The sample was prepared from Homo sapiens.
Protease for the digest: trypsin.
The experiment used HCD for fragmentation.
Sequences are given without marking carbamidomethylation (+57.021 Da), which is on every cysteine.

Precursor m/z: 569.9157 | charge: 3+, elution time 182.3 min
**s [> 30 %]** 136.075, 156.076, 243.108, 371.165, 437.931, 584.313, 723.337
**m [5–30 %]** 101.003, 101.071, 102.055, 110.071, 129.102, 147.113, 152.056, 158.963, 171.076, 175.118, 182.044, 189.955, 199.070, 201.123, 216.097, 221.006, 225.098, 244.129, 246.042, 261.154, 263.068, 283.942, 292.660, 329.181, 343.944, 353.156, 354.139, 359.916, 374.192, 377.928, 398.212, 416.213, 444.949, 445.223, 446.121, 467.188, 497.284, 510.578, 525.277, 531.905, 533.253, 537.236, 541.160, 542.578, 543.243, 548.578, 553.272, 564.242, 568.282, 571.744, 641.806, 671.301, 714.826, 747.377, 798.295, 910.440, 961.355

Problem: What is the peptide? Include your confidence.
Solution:
* DM(+15.99)YDKEYYSVHNK	confident, 99%

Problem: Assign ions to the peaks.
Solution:
102.055: immonium E
110.071: immonium H
129.102: y1-18
136.075: immonium Y
147.113: y1
199.070: b2-64
244.129: y2-17
261.154: y2
263.068: b2
292.660: y5^2+
374.192: y6^2+
398.212: y3
497.284: y4
541.160: b4
548.578: parent-64^3+
564.242: parent-17^3+
584.313: y5
641.806: y10^2+
714.826: y11-17^2+
723.337: y11^2+
747.377: y6
798.295: b6
910.440: y7
961.355: b7

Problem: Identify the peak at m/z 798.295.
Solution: m/z 798.295 corresponds to b6, i.e. the first 6 residues (DMYDKE), charge 1+.

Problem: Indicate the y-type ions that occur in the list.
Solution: y1, y2, y3, y4, y5, y6, y7, y10 and y11.

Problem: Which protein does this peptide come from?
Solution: Hepatocyte growth factor receptor (MET, P08581), residues 1228 to 1240.

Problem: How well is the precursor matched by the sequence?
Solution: The calculated value is m/z 569.9155, and the resulting error is +0.4 ppm.